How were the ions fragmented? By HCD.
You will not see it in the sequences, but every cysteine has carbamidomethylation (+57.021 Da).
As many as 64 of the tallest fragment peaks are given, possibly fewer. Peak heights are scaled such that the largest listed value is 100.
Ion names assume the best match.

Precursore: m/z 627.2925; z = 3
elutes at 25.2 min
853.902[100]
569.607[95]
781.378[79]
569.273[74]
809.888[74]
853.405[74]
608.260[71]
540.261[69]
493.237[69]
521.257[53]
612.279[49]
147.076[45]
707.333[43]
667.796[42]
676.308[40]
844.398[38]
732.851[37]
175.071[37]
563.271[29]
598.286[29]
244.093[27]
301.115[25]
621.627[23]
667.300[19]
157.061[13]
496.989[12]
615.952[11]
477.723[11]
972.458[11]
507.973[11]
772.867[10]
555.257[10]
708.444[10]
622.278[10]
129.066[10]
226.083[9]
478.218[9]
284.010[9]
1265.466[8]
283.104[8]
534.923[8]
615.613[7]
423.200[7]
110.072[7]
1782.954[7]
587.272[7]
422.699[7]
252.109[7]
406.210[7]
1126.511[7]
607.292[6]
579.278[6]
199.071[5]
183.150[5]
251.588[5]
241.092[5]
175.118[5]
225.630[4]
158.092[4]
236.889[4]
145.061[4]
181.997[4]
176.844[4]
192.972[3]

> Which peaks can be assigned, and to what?
175.118 is y1 +R, 493.237 is y5, 608.260 is y6 +D, 707.333 is y7 +V, 844.398 is y8 +H, 422.699 is y8++, 972.458 is y9 +Q, 555.257 is y10++ +H, 612.279 is y11++ +N, 676.308 is y12++ +Q, 732.851 is y13++ +L, 781.378 is y14++ +P, 809.888 is y15++ +G, 540.261 is y15+++, 853.405 is y16++ +S, 569.273 is y16+++, 598.286 is y17+++ +S, 175.071 is b2 +SS, 587.272 is b11++, 158.092 is y1-NH3, 477.723 is y9-H2O++, 478.218 is y9-NH3++, 667.300 is y12-H2O++, 667.796 is y12-NH3++, 772.867 is y14-NH3++, 157.061 is b2-H2O, 244.093 is b3-H2O, 301.115 is b4-H2O, 147.076 is a2, 145.061 is internal SG, 252.109 is internal NH, 110.072 is H immonium, 423.200 is y8++ M+1, 569.607 is y16+++ M+1, 853.902 is y16++ M+1

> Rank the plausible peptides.
SSSGPLQNHQHVDSSSGR (confident)